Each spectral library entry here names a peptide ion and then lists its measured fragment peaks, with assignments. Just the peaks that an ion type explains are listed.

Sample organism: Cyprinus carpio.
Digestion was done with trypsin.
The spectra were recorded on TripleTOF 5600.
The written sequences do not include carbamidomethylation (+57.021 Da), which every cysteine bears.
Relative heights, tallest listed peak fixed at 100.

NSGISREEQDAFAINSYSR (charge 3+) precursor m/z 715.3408
    957.476   100 [y8]
    626.285   79 [y5]
    739.364   69 [y6]
    810.405   66 [y7]
    1187.506   37 [b11]
    1116.491   31 [b10]
    971.972   27 [y17^2+]
    512.248   23 [y4]
    425.218   18 [y3]
    939.461   18 [y8-18]
    259.099   13 [b3]
    1334.599   13 [b12]
    242.077   9 [b3-17]
    120.082   9 [imm. F]
    175.120   9 [y1]
    1126.536   9 [y10-17]
    1143.565   9 [y10]
P(correct): 99%

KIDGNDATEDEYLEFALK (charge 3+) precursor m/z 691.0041
    720.425   100 [y6]
    607.349   94 [y5]
    643.315   77 [b6]
    883.501   75 [y7]
    331.236   70 [y3]
    129.104   62 [y1-18]
    478.294   46 [y4]
    130.088   46 [y1-17]
    528.275   46 [b5]
    1127.566   42 [y9]
    1059.440   41 [b10]
    245.077   38 [internal ED]
    797.353   38 [b14^2+]
    1171.491   38 [b11-17]
    1188.503   38 [b11]
    242.186   36 [b2]
    1012.538   32 [y8]
    147.113   31 [y1]
    521.228   31 [b10-18^2+]
    120.082   30 [imm. F]
    136.078   30 [imm. Y]
    626.268   23 [b6-17]
    798.369   22 [b8-17]
    944.445   22 [b9]
    1256.616   15 [y10]
P(correct): 99%